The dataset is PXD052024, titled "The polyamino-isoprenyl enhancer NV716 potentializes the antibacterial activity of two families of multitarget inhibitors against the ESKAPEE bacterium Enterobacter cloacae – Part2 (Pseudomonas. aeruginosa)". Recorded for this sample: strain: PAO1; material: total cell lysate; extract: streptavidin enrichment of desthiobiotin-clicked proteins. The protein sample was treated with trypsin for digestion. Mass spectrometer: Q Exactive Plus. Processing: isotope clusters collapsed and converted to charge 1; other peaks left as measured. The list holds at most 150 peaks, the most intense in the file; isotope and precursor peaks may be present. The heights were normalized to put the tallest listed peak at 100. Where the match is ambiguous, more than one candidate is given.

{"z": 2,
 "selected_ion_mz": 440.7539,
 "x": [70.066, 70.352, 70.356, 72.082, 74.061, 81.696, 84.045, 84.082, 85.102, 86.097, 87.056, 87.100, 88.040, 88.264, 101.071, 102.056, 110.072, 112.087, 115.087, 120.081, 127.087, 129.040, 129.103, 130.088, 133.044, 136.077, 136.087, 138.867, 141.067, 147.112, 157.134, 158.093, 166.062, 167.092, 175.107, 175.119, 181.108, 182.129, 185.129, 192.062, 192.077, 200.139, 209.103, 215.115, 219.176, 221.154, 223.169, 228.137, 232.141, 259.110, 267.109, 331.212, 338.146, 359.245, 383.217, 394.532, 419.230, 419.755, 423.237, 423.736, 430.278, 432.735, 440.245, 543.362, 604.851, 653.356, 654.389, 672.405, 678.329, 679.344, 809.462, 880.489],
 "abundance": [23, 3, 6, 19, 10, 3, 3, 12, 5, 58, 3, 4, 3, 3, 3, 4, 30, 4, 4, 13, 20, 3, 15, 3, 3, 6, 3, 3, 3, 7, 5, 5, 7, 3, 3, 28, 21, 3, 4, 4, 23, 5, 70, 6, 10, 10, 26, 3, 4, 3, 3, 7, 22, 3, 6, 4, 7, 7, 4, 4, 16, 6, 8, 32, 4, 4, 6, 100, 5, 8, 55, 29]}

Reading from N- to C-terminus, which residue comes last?
Arginine, written R.

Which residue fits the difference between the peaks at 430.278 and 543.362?
Gap 113.084: leucine or isoleucine (L/I), residue mass 113.084.

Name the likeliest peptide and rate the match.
{"AHEIVVGR": "confident"}

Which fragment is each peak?
72.082 imm V; 84.045 imm E-H2O; 86.097 imm L/I; 87.100 imm L/I 13C; 102.056 imm E; 110.072 imm H; 112.087 imm R-NH3; 158.093 y1-NH3; 175.119 y1; 181.108 a2; 209.103 b2; 215.115 y2-NH3; 232.141 y2; 267.109 HE internal; 331.212 y3; 338.146 b3; 430.278 y4; 543.362 y5; 654.389 y6-H2O; 672.405 y6; 809.462 y7

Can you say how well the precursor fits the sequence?
Since the calculated m/z is 440.7536, the error works out to +0.7 ppm.